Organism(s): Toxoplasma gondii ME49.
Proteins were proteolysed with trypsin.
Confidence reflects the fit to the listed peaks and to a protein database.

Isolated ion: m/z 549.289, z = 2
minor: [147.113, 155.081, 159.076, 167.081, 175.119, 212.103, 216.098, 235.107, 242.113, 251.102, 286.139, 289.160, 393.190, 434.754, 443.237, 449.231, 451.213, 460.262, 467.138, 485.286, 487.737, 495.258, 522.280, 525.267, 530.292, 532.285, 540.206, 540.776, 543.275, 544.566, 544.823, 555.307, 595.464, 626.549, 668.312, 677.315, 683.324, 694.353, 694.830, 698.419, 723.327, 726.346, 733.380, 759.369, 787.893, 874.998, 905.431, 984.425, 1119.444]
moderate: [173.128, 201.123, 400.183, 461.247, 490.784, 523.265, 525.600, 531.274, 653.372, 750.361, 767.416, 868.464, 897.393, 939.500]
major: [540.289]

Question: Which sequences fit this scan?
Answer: ASATNLPNGPR
Certainty: 99%

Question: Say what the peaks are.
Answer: 540.289: y5, 767.416: y7, 868.464: y8, 653.372: y6, 939.500: y9, 523.265: y5-NH3, 461.247: y9-H2O^2+, 212.103: b3-H2O, 540.776: precursor-NH3^2+, 175.119: y1, 443.237: y4, 159.076: b2, 216.098: TN internal, 155.081: GP internal
Likely also present: LSSSC[+57.0215]AVMSR [z=2] - 201.123: b2, 393.190: y3, 723.327: y6, 897.393: y8, 984.425: y9